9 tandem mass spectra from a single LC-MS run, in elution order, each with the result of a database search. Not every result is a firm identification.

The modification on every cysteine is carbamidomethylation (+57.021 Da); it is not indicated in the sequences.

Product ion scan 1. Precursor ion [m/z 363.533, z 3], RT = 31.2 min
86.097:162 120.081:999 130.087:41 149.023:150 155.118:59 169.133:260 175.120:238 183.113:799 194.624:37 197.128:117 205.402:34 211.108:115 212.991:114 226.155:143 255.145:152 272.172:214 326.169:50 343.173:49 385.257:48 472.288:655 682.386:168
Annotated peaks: 175.120 -> y1 | 272.172 -> y2 | 385.257 -> y3 | 472.288 -> y4 | 255.145 -> y2-NH3 | 86.097 -> imm(L/I)
Match: ALM[Oxidation]DVASIPR (confidence 0.70)

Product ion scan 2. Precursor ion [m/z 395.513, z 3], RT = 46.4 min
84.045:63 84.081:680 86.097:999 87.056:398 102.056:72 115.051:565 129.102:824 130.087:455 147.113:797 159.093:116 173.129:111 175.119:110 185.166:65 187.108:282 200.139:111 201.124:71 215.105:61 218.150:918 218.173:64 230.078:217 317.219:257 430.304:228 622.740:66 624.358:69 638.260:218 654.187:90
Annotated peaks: none
Match: unknown

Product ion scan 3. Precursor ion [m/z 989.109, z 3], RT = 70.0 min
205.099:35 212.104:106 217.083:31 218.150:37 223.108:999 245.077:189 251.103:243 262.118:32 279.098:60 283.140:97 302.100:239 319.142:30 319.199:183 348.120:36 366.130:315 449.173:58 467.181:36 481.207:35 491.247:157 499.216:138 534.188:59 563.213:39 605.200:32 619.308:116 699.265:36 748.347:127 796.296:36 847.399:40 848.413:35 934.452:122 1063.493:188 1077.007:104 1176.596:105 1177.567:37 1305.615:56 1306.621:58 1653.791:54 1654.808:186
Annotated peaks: none
Match: unidentified
Several fragments fit a peptide of similar m/z: SYDEGFNPNATDGYKEIESVEQGDTAK [z=3] - 218.150 -> y2 | 251.103 -> b2 | 319.199 -> y3 | 366.130 -> b3 | 491.247 -> y5 | 619.308 -> y6 | 699.265 -> b6 | 748.347 -> y7 | 934.452 -> y9 | 1063.493 -> y10 | 1305.615 -> y12 | 1653.791 -> y15

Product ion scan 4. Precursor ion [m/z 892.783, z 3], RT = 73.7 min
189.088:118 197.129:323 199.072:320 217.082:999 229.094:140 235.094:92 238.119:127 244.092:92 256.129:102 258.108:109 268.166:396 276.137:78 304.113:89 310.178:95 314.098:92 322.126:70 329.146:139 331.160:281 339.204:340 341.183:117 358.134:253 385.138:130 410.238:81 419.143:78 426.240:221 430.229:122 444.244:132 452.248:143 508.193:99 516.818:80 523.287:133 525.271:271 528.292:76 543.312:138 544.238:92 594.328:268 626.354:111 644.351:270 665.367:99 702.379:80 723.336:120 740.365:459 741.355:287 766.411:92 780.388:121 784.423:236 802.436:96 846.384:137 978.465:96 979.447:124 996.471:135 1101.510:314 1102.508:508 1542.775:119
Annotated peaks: none
Match: no confident match

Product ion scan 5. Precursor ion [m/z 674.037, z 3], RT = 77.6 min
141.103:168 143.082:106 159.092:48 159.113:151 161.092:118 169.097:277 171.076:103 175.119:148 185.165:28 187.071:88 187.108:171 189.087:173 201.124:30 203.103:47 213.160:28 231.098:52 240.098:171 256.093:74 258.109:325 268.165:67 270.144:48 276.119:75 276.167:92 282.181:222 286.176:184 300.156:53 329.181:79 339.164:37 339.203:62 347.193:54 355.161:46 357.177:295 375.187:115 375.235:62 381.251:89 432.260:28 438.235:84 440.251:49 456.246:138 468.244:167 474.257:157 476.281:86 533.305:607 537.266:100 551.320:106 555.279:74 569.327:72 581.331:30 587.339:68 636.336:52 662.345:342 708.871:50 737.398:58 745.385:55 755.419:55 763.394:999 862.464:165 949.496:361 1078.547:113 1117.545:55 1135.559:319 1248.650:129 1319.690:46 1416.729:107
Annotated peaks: none
Match: not identified

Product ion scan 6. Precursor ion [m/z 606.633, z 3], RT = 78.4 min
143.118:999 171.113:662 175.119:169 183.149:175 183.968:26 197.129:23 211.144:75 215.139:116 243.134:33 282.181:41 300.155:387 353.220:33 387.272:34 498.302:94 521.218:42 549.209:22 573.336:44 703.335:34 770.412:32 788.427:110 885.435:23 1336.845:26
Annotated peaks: none
Match: unknown

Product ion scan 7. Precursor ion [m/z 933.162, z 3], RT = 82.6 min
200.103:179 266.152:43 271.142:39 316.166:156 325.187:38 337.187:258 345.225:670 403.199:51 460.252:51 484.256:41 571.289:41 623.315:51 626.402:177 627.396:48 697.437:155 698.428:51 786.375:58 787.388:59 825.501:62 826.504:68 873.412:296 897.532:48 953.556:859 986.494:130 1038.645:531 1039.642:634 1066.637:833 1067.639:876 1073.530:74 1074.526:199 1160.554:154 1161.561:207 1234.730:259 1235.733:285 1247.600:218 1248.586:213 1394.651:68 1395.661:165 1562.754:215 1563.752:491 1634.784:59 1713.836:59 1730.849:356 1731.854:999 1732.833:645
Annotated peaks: none
Match: no confident match
Several fragments fit a peptide of similar m/z: RVVVTAAQAGIPAPAFSSSLSYYDGIR [z=3] - 345.225 -> y3 | 460.252 -> y4 | 623.315 -> y5 | 626.402 -> b6 | 697.437 -> b7 | 786.375 -> y6 | 873.412 -> y7 | 953.556 -> b10 | 986.494 -> y8 | 1066.637 -> b11 | 1073.530 -> y9 | 1160.554 -> y10 | 1234.730 -> b13 | 1394.651 -> y12 | 1562.754 -> y14 | 1730.849 -> y16

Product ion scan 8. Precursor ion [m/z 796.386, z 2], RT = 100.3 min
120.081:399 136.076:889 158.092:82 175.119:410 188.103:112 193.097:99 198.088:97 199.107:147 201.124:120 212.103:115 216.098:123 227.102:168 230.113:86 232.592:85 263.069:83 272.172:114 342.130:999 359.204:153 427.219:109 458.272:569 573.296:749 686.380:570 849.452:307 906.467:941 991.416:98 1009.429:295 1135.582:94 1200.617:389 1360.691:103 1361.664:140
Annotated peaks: none
Match: unknown

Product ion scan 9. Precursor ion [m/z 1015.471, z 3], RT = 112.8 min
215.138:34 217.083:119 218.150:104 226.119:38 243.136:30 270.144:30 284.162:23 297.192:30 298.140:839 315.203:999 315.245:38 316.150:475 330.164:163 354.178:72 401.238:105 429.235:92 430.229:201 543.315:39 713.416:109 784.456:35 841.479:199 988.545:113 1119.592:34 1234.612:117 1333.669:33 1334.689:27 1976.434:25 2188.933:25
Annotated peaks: none
Match: no reliable match

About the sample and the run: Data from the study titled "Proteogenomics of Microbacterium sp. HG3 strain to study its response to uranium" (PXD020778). The sample was obtained from Microbacterium sp. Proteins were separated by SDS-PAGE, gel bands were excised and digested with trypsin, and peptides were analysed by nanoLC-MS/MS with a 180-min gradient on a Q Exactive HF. Digestion: trypsin. MS/MS acquired on Q Exactive HF.